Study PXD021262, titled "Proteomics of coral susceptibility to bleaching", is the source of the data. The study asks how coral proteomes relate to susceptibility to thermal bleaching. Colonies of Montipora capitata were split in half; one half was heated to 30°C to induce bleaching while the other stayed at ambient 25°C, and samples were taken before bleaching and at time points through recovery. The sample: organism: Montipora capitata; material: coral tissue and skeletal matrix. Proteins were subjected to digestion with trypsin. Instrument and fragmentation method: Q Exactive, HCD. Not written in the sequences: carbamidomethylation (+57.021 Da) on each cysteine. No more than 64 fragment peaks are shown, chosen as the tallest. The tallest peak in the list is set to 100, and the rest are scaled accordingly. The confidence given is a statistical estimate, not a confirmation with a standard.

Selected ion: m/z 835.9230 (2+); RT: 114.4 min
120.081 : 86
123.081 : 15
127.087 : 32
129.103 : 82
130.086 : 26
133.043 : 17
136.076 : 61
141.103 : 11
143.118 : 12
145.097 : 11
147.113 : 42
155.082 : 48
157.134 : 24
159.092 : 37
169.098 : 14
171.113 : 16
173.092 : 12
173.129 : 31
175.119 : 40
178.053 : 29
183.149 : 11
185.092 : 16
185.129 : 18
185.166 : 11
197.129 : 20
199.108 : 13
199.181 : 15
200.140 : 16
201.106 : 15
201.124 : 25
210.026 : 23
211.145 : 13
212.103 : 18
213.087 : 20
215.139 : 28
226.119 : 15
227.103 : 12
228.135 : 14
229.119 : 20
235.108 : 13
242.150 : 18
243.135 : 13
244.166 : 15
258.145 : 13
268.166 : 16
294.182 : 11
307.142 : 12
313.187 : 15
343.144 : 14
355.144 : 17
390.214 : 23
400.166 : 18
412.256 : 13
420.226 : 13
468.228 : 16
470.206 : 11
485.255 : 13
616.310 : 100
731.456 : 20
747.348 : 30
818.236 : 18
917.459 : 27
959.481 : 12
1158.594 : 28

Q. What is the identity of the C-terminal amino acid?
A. K, lysine.

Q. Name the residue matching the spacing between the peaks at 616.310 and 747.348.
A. Gap: 131.038 | Match: methionine (M) | Residue mass: 131.040

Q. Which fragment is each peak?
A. 147.113 -> y1; 390.214 -> y3; 616.310 -> y5; 747.348 -> y6; 917.459 -> y8; 1158.594 -> y11; 155.082 -> b2; 400.166 -> b4; 129.103 -> y1-H2O; 130.086 -> y1-NH3; 127.087 -> a2; 242.150 -> internal IGA; 313.187 -> internal GAIA; 343.144 -> internal PMN; 470.206 -> internal PEGW; 159.092 -> immonium W

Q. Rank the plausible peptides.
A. GPMNIGAIAVMPEGWK
Confidence: almost certain, 99%

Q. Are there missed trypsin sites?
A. None.

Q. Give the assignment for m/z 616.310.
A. Identity of m/z 616.310: y5 - the last 5 residues (PEGWK), charge 1+.

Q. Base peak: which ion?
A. The peak at m/z 616.310 comes from y5, that is, the last 5 residues (PEGWK), charge 1+.

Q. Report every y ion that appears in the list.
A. y1, y3, y5, y6, y8 and y11.